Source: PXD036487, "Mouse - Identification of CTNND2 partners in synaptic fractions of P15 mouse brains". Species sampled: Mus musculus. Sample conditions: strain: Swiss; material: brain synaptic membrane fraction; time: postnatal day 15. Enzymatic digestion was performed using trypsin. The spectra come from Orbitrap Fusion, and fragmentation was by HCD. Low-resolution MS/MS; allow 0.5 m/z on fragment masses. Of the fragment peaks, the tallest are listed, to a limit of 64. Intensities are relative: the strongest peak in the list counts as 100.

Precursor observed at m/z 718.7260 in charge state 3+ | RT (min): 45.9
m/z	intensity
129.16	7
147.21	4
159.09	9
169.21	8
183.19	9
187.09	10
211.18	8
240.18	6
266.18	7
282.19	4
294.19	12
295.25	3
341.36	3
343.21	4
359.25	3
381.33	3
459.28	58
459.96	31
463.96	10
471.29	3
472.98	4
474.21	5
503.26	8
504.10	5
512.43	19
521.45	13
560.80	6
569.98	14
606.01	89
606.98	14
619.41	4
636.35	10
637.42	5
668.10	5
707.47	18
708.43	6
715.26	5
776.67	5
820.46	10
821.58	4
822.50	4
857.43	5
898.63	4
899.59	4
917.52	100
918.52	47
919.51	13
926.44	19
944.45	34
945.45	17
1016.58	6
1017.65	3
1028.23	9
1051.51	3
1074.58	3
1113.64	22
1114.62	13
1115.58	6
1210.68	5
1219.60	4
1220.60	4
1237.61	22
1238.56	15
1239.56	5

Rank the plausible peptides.
1. VSATDKPASSPPVPLASTSTLK, 99%

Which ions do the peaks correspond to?
917.52 y9; 606.01 y12++; 459.28 y9++; 918.52 y9 isotope; 944.45 b10; 1113.64 y11; 1237.61 b13; 926.44 b10-H2O; 512.43 b11-H2O++; 707.47 y7; 945.45 b10 isotope; 1238.56 b13 isotope; 569.98 b12++; 521.45 b11++; 1114.62 y11 isotope; 636.35 y6; 187.09 b2; 820.46 y8; 159.09 a2; 1028.23 y21++; 129.16 y1-H2O; 708.43 y7 isotope; 1016.58 y10; 240.18 b3-H2O; 857.43 b9; 1210.68 y12; 474.21 b5; 637.42 y6 isotope; 899.59 y9-H2O; 821.58 y8 isotope; 147.21 y1; 1219.60 b13-H2O; 898.63 y18++; 343.21 y3-H2O; 359.25 b4; 1017.65 y10 isotope

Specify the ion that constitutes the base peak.
The m/z 917.52 peak is y9, meaning the last 9 residues (PLASTSTLK), charge 1+.

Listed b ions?
b2, b4, b5, b9, b10, b11, b12 and b13.

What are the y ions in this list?
y1, y6, y7, y8, y9, y10, y11, y12, y18 and y21.